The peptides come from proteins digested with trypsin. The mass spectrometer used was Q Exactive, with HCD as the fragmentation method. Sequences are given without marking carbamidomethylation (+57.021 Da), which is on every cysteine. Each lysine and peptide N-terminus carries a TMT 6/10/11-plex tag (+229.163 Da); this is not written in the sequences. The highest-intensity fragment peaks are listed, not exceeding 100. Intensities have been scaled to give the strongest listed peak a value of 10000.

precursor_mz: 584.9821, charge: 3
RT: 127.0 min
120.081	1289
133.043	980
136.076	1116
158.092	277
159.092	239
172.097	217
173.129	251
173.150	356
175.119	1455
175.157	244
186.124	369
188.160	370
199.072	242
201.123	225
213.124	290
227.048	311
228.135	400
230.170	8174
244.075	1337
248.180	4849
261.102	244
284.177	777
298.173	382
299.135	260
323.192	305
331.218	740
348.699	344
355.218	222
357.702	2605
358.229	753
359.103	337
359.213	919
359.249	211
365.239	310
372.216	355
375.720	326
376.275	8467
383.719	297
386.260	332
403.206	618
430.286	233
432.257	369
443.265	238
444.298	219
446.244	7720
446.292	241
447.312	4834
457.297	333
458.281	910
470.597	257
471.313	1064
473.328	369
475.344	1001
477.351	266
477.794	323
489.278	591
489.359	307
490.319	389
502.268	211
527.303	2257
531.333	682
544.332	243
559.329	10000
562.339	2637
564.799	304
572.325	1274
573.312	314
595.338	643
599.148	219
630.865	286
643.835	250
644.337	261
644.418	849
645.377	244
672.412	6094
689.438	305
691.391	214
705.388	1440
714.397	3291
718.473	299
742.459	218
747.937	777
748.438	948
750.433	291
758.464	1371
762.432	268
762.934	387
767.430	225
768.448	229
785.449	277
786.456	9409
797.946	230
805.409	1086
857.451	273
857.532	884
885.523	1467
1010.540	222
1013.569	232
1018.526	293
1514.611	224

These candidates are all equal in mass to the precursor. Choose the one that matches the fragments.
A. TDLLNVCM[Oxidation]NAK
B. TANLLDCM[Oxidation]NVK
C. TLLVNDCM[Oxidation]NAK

Candidate A: TDLLNVCM[Oxidation]NAK.

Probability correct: 0.99
Annotation: 133.043 = Imm-C(cam); 228.135 = int. LN; 230.170 = intact tag; 331.218 = b1+; 359.249 = y1-NH3+; 376.275 = y1+; 430.286 = y2-NH3+; 446.244 = b2+; 447.312 = y2+; 531.333 = a3+; 544.332 = y3-NH3+; 559.329 = b3+; 644.418 = a4+; 672.412 = b4+; 758.464 = a5+; 768.448 = b5-H2O+; 786.456 = b5+; 857.532 = a6+; 885.523 = b6+